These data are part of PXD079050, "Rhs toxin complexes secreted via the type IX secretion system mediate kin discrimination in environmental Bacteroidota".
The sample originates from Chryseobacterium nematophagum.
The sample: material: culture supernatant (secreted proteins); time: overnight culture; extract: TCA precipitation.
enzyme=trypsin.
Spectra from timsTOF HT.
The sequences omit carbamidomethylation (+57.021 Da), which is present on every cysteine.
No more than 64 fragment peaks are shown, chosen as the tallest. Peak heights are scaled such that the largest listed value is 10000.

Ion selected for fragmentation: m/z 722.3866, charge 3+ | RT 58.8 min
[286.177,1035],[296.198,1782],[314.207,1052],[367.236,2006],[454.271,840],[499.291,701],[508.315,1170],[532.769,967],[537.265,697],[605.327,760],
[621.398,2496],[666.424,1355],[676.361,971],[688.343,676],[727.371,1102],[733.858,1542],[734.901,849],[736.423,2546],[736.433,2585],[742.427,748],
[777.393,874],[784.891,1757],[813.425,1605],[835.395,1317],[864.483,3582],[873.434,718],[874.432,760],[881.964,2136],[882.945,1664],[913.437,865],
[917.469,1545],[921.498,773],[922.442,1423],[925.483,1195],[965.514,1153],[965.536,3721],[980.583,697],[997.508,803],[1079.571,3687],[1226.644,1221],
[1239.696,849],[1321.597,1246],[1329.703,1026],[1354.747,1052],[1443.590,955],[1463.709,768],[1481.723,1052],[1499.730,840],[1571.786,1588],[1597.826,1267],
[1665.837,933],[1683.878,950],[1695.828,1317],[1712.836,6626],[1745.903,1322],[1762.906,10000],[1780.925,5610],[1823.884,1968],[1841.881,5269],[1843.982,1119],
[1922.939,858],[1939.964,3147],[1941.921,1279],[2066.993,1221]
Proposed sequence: LVTAPLAN(deam)GTFNTQDLTLFK
Confidence: 95%
Modified residues: deamidation on N8; Calculated mass: 2164.1416 Da; Precursor error: -1.7 ppm; Intensity explained: 44%; Backbone bonds with an ion: 11 of 19; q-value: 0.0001
Annotated peaks:
ion	m/z
y4	508.315
y5	621.398
y6	736.423
y7	864.483
y8	965.536
y9	1079.571
y10	1226.644
y13	1499.730
y15	1683.878
y16	1780.925
b3	314.207
b7	666.424
y13-18	1481.723
y15-18	1665.837
y16-18	1762.906
y16-18(2+)	881.964
y17-18(2+)	917.469
b3-18	296.198
b4-18	367.236
b10-18	921.498